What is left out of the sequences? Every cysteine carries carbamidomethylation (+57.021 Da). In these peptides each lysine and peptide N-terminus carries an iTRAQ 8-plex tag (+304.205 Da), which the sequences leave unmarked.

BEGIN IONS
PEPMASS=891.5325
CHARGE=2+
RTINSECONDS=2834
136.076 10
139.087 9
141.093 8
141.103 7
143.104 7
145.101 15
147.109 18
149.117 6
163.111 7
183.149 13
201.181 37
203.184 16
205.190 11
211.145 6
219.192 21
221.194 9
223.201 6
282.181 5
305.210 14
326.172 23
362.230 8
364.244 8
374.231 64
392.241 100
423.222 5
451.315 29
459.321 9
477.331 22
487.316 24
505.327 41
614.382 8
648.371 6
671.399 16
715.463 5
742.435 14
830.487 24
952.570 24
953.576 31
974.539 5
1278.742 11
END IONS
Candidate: SIPLDPIAGYK, probability 0.99
Modifications: only the fixed ones | Elemental formula: C69[13C]14H136N18[15N]2O22 | Error: -2.5 ppm | Bonds covered: 8 of 10 | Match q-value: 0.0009 | Precursor neutral mass: 1781.050 Da
Labelled peaks: imm(Y) at 136.076 | int. IP-CO at 183.149 | int. IP at 211.145 | int. PIA at 282.181 | tag ion at 305.210 | a(1) at 364.244 | b(1) at 392.241 | int. PLDP at 423.222 | y(1) at 451.315 | a(2) at 477.331 | b(2)-H2O at 487.316 | b(2) at 505.327 | y(2) at 614.382 | y(3) at 671.399 | b(4) at 715.463 | y(4) at 742.435 | b(5) at 830.487 | y(6) at 952.570

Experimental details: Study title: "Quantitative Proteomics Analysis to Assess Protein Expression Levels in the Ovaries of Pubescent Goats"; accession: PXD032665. Organism: Capra hircus. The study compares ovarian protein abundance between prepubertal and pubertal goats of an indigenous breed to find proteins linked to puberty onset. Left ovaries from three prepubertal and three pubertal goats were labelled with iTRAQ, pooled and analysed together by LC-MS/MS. Conditions of this sample: strain: Anhui white goat; material: ovary; itraq mix: prepubertal and pubertal ovaries. Proteins were proteolysed with trypsin. Mass spectrometer used: Q Exactive HF.